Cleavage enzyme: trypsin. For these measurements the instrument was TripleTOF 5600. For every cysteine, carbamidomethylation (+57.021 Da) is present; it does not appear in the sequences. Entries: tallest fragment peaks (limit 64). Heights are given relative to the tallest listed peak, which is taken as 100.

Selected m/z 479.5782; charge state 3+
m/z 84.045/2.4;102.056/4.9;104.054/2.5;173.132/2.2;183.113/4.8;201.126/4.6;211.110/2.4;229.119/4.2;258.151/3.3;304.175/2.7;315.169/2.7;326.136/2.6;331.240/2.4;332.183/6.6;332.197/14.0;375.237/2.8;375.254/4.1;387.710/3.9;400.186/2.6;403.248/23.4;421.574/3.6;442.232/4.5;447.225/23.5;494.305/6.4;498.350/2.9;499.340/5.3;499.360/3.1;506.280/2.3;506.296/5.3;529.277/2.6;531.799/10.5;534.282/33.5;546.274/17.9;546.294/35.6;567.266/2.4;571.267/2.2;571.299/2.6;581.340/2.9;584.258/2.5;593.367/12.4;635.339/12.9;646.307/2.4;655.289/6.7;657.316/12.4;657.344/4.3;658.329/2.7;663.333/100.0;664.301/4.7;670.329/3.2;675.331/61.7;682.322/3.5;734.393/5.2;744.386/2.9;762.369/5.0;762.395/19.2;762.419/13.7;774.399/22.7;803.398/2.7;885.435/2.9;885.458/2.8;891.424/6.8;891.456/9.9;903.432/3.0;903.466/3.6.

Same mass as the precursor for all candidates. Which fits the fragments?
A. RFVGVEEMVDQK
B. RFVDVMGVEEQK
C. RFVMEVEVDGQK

The answer is C. In terms of matched b and y ions, the counts are 2 for A, 2 for B and 13 for C.

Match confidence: confident
Fragment ions: E-18 immonium (84.045) | E immonium (102.056) | M immonium (104.054) | int(EV) (229.119) | b2 (304.175) | y3-17 (315.169) | y3 (332.197) | a3 (375.254) | y7^2+ (387.710) | int(VDGQ) (400.186) | b3 (403.248) | y4 (447.225) | b4 (534.282) | y5 (546.294) | b5-17 (646.307) | y6-18 (657.316) | b5 (663.333) | y6 (675.331) | b6-18 (744.386) | b6 (762.395) | y7 (774.399) | y8-18 (885.435) | b7 (891.424) | y8 (903.432)